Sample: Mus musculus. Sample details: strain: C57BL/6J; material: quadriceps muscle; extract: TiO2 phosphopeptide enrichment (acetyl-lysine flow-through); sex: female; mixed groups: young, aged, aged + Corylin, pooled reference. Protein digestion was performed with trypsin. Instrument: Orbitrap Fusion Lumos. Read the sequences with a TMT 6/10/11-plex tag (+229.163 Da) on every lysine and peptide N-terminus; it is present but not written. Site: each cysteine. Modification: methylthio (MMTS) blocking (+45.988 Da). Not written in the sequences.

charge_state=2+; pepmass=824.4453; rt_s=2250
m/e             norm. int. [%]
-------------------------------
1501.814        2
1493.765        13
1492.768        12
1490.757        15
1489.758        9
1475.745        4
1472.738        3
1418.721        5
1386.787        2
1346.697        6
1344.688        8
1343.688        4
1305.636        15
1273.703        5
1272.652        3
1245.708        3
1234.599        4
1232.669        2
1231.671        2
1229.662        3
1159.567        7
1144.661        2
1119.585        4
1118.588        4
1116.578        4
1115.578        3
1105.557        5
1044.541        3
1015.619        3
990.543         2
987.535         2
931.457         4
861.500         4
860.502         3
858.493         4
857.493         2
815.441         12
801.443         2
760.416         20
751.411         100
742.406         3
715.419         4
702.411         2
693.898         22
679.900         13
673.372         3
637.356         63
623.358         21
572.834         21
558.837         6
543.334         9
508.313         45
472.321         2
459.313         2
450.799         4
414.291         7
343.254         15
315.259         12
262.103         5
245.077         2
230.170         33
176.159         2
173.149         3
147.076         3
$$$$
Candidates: {"IAEKDEEIDQ": "99%"}
Mods: only the fixed ones; Calculated monoisotopic mass: 1646.8769 Da; Precursor mass error: -0.5 ppm; Bond coverage: 8 of 9; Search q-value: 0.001; Peptide ends: one end was not made by the enzyme; Residues whose order the peaks leave open: K4-D5
Assignments:
147.076	y1
230.170	intact tag
245.077	y2-NH3
262.103	y2
315.259	a1
343.254	b1
414.291	b2
508.313	b5++
543.334	b3
572.834	b6++
637.356	b7++
673.372	internal-AEKD
693.898	b8++
742.406	b9-H2O++
751.411	b9++
815.441	parent-H2O++
1015.619	b5
1105.557	y7
1144.661	b6
1234.599	y8
1245.708	a7
1273.703	b7
1305.636	y9
1386.787	b8
1501.814	b9